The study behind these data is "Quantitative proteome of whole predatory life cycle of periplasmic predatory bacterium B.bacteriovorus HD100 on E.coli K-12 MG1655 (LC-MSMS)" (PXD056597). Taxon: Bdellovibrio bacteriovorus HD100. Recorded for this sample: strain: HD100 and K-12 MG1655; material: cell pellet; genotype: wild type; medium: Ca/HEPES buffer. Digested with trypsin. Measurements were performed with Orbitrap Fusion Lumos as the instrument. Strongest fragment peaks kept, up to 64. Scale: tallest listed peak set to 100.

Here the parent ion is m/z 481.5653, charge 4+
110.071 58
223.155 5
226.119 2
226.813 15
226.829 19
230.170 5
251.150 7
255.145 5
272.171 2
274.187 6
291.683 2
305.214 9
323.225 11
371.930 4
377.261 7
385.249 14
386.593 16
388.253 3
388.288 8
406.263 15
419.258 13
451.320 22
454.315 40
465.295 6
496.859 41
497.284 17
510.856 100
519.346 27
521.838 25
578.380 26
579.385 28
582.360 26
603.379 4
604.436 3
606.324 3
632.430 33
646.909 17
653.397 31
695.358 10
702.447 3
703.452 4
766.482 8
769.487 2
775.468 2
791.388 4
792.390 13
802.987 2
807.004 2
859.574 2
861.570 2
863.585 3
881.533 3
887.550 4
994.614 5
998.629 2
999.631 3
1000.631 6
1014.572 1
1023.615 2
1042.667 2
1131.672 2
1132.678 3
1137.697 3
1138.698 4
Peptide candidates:
- (tmtpro)-LK(tmtpro)GIHLAMK(tmtpro): 99%
Mods: a TMTpro tag on the N-terminus, a TMTpro tag on K2 and a TMTpro tag on K9
Formula: C70[13C]21H158N16[15N]6O19S
Calculated monoisotopic mass: 1922.2321 Da
Bond coverage: 6 of 8
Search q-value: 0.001
Protein: Electron transfer flavoprotein-ubiquinone oxidoreductase (etf-QO, Q6MPB3)
Fragment annotation:
  451.320 y1
  582.360 y2
  291.683 y2++
  653.397 y3
  766.482 y4
  454.315 b3++
  510.856 b4++
  579.385 b5++
  386.593 b5+++
  223.155 int IH-CO
  251.150 int IH
  110.071 immonium H
  305.214 cleaved tag